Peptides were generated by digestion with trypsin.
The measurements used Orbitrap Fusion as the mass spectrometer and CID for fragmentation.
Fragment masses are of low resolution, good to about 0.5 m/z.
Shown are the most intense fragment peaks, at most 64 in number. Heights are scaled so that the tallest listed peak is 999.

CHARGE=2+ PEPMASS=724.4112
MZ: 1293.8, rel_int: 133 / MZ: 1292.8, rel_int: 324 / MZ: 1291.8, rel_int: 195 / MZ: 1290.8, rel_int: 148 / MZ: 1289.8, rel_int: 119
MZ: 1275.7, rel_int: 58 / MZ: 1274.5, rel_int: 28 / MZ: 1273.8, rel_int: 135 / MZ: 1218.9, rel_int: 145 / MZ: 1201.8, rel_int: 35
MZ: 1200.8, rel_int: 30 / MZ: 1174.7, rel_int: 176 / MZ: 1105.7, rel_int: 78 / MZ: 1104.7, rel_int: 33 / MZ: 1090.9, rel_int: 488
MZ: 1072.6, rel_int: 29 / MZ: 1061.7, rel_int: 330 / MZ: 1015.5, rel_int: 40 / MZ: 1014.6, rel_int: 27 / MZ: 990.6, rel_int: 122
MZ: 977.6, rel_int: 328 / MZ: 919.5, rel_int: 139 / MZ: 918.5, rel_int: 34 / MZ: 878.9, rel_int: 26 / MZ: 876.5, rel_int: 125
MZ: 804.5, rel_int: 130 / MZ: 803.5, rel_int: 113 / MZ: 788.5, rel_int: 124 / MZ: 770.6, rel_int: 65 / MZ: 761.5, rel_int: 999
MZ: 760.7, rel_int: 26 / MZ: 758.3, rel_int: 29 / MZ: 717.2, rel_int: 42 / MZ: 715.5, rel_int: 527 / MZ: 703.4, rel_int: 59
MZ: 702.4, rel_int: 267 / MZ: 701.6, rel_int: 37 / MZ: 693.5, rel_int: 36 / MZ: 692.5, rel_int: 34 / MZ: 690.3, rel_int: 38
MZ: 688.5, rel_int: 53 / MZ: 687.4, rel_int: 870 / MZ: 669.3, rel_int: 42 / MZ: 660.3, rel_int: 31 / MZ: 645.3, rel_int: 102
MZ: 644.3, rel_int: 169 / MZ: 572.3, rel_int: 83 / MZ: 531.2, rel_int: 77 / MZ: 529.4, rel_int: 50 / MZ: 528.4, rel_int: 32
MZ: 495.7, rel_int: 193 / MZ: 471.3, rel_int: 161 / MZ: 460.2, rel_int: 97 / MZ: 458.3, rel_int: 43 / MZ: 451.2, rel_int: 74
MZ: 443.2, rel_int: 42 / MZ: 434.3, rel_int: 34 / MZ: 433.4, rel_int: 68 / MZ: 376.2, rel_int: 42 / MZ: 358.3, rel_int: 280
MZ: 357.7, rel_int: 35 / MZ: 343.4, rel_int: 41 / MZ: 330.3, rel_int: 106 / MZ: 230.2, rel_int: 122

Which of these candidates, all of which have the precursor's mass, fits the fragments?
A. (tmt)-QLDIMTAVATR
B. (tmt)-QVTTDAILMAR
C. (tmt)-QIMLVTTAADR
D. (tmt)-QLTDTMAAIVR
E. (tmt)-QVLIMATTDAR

The answer is (tmt)-QLTDTMAAIVR, option D.

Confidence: 99%
Ion assignments: 761.5 is y7, 687.4 is b4, 715.5 is p-H2O++, 1090.9 is y10, 1061.7 is b8, 977.6 is y9, 358.3 is b1, 1174.7 is b9, 471.3 is b2, 919.5 is b6, 1273.8 is b10, 876.5 is y8, 788.5 is b5, 990.6 is b7, 330.3 is a1, 572.3 is b3, 770.6 is b5-H2O, 688.5 is b4 isotope, 529.4 is y5, 458.3 is y4, 1072.6 is y10-H2O